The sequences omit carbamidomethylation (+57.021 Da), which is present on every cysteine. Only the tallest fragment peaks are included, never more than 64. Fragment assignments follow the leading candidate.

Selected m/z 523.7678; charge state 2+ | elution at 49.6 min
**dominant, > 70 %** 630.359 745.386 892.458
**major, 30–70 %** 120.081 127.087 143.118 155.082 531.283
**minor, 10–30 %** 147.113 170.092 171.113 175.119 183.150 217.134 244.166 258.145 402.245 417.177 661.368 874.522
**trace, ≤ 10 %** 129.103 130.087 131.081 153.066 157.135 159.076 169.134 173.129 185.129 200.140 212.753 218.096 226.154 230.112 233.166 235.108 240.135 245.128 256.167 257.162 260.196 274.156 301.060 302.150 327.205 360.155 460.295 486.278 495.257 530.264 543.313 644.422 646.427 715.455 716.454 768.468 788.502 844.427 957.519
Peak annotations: 175.119 y1 +R, 402.245 y3 +NL, 630.359 y5 +VE, 745.386 y6 +D, 892.458 y7 +F, 495.257 y8²⁺ +P, 155.082 b2 +GP, 302.150 b3 +F, 417.177 b4 +D, 127.087 a2, 274.156 a3, 217.134 internal-PF-CO, 245.128 internal-PF, 360.155 internal-PFD, 120.081 imm. F
Leading candidate: GPFDVENLR [secure, 99%]
Calculated monoisotopic mass: 1045.5193 Da | Precursor error: +1.7 ppm | Backbone bonds with an ion: 6 of 8 | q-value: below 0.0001 | Protein match: N-acetylmuramoyl-L-alanine amidase (BruAb1_0925, Q57DJ5) | Residues: 126-134 | Measured neutral mass: 1045.521 Da | Order taken from the database: V5-E6, N7-L8

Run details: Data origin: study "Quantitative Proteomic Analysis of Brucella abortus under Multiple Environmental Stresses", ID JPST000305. The sample was sourced from Brucella abortus. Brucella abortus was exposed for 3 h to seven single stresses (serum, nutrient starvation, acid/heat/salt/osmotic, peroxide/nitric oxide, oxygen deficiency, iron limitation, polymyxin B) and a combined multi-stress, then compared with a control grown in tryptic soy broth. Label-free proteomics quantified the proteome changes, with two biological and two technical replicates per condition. Cells were washed, sonicated in lysis buffer, then proteins were reduced, alkylated and trypsin-digested in solution. Nano-LC C18, 195 min gradient, Q Exactive HF, data-dependent top-15 HCD, label-free quantification with Proteome Discoverer/SEQUEST. The sample: strain: 104-M; material: cells. Digested with trypsin.